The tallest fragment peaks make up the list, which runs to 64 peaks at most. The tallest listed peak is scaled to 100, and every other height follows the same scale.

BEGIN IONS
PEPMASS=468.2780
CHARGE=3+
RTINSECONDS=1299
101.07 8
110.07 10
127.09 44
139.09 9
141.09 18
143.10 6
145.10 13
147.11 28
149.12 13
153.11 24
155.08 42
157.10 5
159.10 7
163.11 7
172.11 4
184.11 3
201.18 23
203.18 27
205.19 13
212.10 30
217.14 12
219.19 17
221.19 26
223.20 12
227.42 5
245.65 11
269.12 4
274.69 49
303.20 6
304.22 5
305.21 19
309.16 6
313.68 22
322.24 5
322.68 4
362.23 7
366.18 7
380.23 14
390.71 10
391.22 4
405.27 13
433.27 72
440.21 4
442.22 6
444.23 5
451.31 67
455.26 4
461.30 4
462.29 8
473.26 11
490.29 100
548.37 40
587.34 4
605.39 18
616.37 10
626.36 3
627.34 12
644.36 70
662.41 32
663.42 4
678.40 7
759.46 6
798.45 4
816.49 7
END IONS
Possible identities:
1. (itraq8)-QGPGPGGPK(itraq8) - 0.99
PTMs: an iTRAQ 8-plex tag on the N-terminus and an iTRAQ 8-plex tag on K9
Chemical formula: C48[13C]14H103N17[15N]2O17
Monoisotopic mass: 1401.8190 Da
Backbone bonds with an ion: 8 of 8
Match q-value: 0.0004
Neutral mass: 1401.812 Da
Assignments: 490.29 (b2), 433.27 (b1), 644.36 (b4), 451.31 (y1), 274.69 (y2++), 127.09 (internal-GP-CO), 155.08 (internal-GP), 548.37 (y2), 662.41 (y4), 212.10 (internal-GPG), 305.21 (whole tag), 605.39 (y3), 380.23 (y5++), 405.27 (a1), 627.34 (b4-NH3), 473.26 (b2-NH3), 616.37 (a4), 101.07 (immonium Q), 462.29 (a2), 816.49 (y6), 303.20 (y3++), 759.46 (y5), 309.16 (internal-GPGP), 587.34 (b3), 269.12 (internal-GPGG), 626.36 (b4-H2O)

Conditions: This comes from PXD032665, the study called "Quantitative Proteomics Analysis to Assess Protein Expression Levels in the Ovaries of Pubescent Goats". This sample is of Capra hircus origin. Experimental condition: strain: Anhui white goat; material: ovary; itraq mix: prepubertal and pubertal ovaries. Digestion was done with trypsin. For these measurements the instrument was Q Exactive HF.